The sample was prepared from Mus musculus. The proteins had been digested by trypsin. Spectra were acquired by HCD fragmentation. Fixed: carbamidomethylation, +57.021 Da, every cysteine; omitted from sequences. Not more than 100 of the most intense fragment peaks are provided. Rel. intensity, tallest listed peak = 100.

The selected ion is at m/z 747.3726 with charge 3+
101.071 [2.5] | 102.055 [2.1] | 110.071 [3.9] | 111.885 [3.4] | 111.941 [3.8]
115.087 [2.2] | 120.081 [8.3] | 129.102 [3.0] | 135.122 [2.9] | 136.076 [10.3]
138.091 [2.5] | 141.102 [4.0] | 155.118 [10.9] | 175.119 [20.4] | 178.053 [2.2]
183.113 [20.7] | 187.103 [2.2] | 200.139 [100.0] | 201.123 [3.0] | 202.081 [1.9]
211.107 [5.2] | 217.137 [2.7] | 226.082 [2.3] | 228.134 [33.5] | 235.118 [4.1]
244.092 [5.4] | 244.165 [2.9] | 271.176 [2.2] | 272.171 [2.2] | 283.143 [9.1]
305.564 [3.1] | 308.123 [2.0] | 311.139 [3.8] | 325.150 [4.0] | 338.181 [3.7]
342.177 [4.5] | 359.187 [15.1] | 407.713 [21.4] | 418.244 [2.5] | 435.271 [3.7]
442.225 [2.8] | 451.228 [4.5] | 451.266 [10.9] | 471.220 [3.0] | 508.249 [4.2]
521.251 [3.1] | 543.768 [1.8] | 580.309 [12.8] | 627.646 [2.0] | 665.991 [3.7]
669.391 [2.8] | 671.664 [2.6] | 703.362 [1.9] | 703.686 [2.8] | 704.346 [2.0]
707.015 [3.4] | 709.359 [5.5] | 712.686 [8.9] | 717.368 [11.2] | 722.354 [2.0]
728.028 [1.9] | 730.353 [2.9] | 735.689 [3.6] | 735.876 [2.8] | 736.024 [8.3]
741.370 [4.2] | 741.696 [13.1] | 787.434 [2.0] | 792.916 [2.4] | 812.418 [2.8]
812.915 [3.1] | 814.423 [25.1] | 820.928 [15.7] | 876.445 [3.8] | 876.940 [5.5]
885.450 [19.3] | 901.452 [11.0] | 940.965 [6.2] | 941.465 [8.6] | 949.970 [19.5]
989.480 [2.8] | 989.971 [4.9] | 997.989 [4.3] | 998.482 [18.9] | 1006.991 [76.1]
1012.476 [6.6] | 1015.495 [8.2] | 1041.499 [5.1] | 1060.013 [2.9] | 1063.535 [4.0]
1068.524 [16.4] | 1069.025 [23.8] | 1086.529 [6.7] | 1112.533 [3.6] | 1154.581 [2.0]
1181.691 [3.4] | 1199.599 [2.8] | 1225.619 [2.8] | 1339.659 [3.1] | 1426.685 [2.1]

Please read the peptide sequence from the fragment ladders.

For precursor m/z 747.3726 and charge 3+: neutral mass 2239.096 Da.

Reading the y ions from the C-terminus, with water plus a proton (19.018) as the start:
y1 175.119: +156.101 = R
y2 338.181: +163.062 = Y
y3 451.266: +113.085 = L/I
y4 580.309: +129.043 = E
y5 717.368: +137.059 = H
y6 814.423: +97.055 = P
y7 901.452: +87.029 = S
y8 1015.495: +114.043 = N
y9 1086.529: +71.034 = A
Gap from the last y ion to MH+: 1153.57 = a gap (residues unknown)

The b series is read from the N-terminus and starts from a proton (1.007):
b2 228.134: +227.127 = possibly A + R, or L/I + N, or Q + V
b3 342.177: +114.043 = N
b4 471.220: +129.043 = E
b? 1041.499: +570.279 = a gap (residues unknown)
b? 1154.581: +113.082 = L/I
b? 1225.619: +71.038 = A
b? 1339.659: +114.040 = N
b? 1426.685: +87.026 = S

Sequence with mass gaps: <gap 227.127>NE<gap 570.279>LANSPHELYR. I and L are not distinguished.

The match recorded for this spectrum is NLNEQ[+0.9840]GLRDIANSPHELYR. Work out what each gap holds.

NL weighs 227.127, for the gap of 227.127.
Q[+0.9840]GLRD weighs 570.276, for the gap of 570.279.
The peptide's calculated mass is 2239.098 Da.

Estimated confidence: 99%
Fragment ions: 102.055 imm(E), 110.071 imm(H), 136.076 imm(Y), 175.119 y1, 200.139 a2, 202.081 internal NS, 211.107 b2-17, 226.082 internal NE-18, 228.134 b2, 235.118 internal PH, 244.092 internal NE, 325.150 b3-17, 338.181 y2, 342.177 b3, 359.187 y5^2, 407.713 y6^2, 442.225 y7-18^2, 451.228 y7^2, 451.266 y3, 471.220 b4, 508.249 y8^2, 521.251 b9^2, 543.768 y9^2, 580.309 y4, 671.664 y17^3, 709.359 y18^3, 717.368 y5, 735.876 y12^2, 741.370 parent-18^3, 741.696 parent-17^3, 812.418 y14-17^2, 812.915 y14-17^2 isotope, 814.423 y6, 820.928 y14^2, 876.445 y15-18^2, 876.940 y15-17^2, 885.450 y15^2, 901.452 y7, 940.965 y16-18^2, 941.465 y16-17^2, 949.970 y16^2, 997.989 y17-18^2, 1006.991 y17^2, 1015.495 y8, 1041.499 b9, 1063.535 y18^2, 1068.524 y9-18, 1086.529 y9, 1154.581 b10, 1225.619 b11, 1339.659 b12, 1426.685 b13